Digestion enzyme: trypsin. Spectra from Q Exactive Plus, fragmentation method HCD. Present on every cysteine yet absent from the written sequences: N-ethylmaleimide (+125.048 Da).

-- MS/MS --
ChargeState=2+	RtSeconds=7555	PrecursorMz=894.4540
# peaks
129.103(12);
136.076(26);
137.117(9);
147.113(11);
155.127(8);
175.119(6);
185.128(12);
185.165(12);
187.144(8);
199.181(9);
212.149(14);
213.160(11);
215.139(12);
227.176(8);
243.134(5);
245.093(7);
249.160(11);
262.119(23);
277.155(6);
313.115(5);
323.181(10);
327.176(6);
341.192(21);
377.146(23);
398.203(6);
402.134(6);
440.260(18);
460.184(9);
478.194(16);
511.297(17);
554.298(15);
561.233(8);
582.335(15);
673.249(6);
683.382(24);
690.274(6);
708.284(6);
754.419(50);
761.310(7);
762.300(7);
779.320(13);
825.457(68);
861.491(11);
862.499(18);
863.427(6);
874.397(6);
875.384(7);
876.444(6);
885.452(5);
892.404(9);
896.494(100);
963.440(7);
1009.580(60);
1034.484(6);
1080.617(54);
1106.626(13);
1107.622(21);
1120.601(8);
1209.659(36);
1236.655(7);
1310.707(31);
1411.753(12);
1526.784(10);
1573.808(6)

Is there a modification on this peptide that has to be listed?
Yes, as follows: a heavy SILAC label on K18.

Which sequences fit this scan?
FNDTTEALAAATAAVEGK[Label:13C(6)15N(2)]
Posterior probability: 99%

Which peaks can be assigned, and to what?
{"896.49": "y10", "825.46": "y9", "1009.58": "y11", "1080.62": "y12", "754.42": "y8", "1209.66": "y13", "1310.71": "y14", "683.38": "y7", "262.12": "b2", "377.15": "b3", "341.19": "y3", "440.26": "y4", "511.30": "y5", "478.19": "b4", "582.34": "y6", "212.15": "y2", "779.32": "b7", "185.13": "int AL", "1411.75": "y15", "1526.78": "y16", "323.18": "y3-H2O", "137.12": "y1-H2O", "460.18": "b4-H2O", "892.40": "b8", "561.23": "b5-H2O", "155.13": "y1", "963.44": "b9", "761.31": "b7-H2O", "762.30": "b7-NH3", "875.38": "b8-NH3", "245.09": "b2-NH3", "708.28": "b6", "690.27": "b6-H2O", "874.40": "b8-H2O", "1034.48": "b10", "885.45": "parent-H2O++"}